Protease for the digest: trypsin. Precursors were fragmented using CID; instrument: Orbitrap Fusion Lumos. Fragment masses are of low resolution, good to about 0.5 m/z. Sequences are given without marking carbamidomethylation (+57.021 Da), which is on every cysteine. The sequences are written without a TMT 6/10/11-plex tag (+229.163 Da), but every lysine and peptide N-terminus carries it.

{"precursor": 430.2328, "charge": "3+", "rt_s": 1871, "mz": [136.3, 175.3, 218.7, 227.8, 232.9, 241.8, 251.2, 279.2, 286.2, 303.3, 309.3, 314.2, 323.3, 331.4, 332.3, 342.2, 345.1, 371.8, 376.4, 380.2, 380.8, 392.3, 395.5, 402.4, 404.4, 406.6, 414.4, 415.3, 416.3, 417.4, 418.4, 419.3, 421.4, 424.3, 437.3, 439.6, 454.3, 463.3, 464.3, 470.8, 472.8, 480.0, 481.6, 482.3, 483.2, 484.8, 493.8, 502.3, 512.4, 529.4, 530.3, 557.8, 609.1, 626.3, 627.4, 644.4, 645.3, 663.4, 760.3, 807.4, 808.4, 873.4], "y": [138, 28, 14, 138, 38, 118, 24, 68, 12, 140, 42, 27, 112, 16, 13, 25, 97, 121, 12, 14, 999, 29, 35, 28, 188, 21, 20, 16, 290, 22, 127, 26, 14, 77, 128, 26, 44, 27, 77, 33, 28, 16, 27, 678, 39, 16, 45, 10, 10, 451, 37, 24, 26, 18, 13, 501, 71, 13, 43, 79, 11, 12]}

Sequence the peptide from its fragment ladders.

The precursor is at m/z 430.2328, its charge is 3+, and its neutral mass is 1287.677 Da.

y ladder as read from the C-terminus, with water plus a proton (19.018) as the base:
y1 175.3: +156.3 = R
y2 303.3: +128.0 = Q
y3 416.3: +113.0 = L/I
y4 529.4: +113.1 = L/I
y5 644.4: +115.0 = D
y6 807.4: +163.0 = Y
MH+ exceeds the last y ion by 481.3, corresponding to a gap (could be D + H, after taking off the terminal +229.16, in either order)

b series | from N-terminus | start H+ (1.007):
b1 345.1: +344.1 = D with the terminal +229.16
b2 482.3: +137.2 = H
b4 760.3: +278.0 = a gap (could be D + Y, or F + M, or M + M(+15.99), in either order)
b5 873.4: +113.1 = L/I
From the last b ion up to MH+ less water: 397.3 = a gap, not read here

Answer: the peptide is DHYDLLQR, with calculated mass 1287.677 Da. The mass differences alone cannot distinguish L from I.

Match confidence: 99%
Peak annotations: y1 = 175.3, y2 = 303.3, y3 = 416.3, y4 = 529.4, y5 = 644.4, y6 = 807.4, y6^2 = 404.4, y7^2 = 472.8, b1 = 345.1, b2 = 482.3, b2^2 = 241.8, b4 = 760.3, b4^2 = 380.8, b5 = 873.4, b5^2 = 437.3, b6^2 = 493.8, b7^2 = 557.8, b4-H2O^2 = 371.8, a2 = 454.3, y3 iso1 = 417.4, b2 iso1 = 483.2, y4 iso1 = 530.3, y6 iso1 = 808.4